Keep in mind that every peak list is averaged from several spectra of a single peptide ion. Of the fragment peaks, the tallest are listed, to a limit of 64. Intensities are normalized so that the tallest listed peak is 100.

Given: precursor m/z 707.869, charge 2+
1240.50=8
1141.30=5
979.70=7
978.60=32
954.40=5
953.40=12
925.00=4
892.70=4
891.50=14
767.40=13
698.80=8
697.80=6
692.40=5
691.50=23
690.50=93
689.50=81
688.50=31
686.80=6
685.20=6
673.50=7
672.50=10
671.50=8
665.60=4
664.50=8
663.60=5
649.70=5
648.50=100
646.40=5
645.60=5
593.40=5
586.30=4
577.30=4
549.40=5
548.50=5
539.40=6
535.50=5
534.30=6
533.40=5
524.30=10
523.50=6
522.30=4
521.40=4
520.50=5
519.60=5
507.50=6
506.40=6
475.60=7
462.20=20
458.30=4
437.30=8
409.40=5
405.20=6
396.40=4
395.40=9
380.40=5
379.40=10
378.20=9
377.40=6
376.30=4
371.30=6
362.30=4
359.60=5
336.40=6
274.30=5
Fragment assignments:
274.30 → y2
405.20 → y3
437.30 → b4
462.20 → y4
506.40 → b5-H2O
524.30 → b5
539.40 → y9++
648.50 → y5
767.40 → b7
891.50 → y7
953.40 → b8
954.40 → b8 iso1
978.60 → y8
979.70 → y8 iso1
1240.50 → b11
Matches:
1) Q(-17.03)LLVSGWWGMVR	0.99
PTMs: cyclisation to pyroglutamate on Q1
Molecular formula: C67H99N17O15S
Calculated monoisotopic mass: 1413.7227 Da
Explained intensity: 34%
Bond coverage: 8 of 11
Order not shown by the fragments: Q1-L3, G6-W7

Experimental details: This one is from Rattus norvegicus. Fragmentation was done with CID. Fragment m/z values are accurate only to about 0.5.